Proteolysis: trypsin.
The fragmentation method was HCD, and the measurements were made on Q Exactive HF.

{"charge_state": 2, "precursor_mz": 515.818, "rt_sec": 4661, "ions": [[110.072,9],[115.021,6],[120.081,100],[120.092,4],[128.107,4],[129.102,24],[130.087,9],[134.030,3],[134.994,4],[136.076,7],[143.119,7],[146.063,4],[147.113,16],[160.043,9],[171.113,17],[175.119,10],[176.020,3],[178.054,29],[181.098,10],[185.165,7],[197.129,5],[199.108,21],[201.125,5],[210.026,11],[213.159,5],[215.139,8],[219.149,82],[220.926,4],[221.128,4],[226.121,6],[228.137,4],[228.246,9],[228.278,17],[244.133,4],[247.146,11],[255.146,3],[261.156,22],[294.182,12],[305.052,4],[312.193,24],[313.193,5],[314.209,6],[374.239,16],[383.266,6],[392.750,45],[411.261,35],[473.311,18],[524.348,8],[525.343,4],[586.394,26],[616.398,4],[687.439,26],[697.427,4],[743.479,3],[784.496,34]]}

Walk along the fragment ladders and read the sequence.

The neutral mass of the precursor (m/z 515.818, 2+) is 1029.621 Da.

Take water plus a proton (19.018) as the start and read the y series from the C-terminus:
y1 147.113: +128.095 = K
y2 261.156: +114.043 = N
y3 374.239: +113.083 = L/I
y4 473.311: +99.072 = V
y5 586.394: +113.083 = L/I
y6 687.439: +101.045 = T
y7 784.496: +97.057 = P
Going from the last y ion to the whole peptide (MH+): 246.13 = possibly F + V

The steps fix {246.13}PTLVLNK, where a mass stands for residues that they leave open. L is written for L/I.

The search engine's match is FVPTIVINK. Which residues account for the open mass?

FV weighs 246.137, for the gap of 246.13.
The peptide's calculated mass is 1029.622 Da.

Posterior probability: 99%
Marked peaks: 120.081 (imm. F) | 219.149 (a2) | 392.750 (y7^2) | 411.261 (int. VPTI) | 784.496 (y7) | 586.394 (y5) | 687.439 (y6) | 312.193 (int. PTI) | 129.102 (y1-H2O) | 261.156 (y2) | 199.108 (int. PT) | 473.311 (y4) | 171.113 (int. PT-CO) | 147.113 (y1) | 374.239 (y3) | 294.182 (int. PTI-H2O) | 247.146 (b2) | 181.098 (int. PT-H2O) | 130.087 (y1-NH3) | 524.348 (int. PTIVI) | 215.139 (int. TI) | 185.165 (int. IV-CO) | 314.209 (int. TIV) | 197.129 (int. VP) | 213.159 (int. IV) | 244.133 (y2-NH3)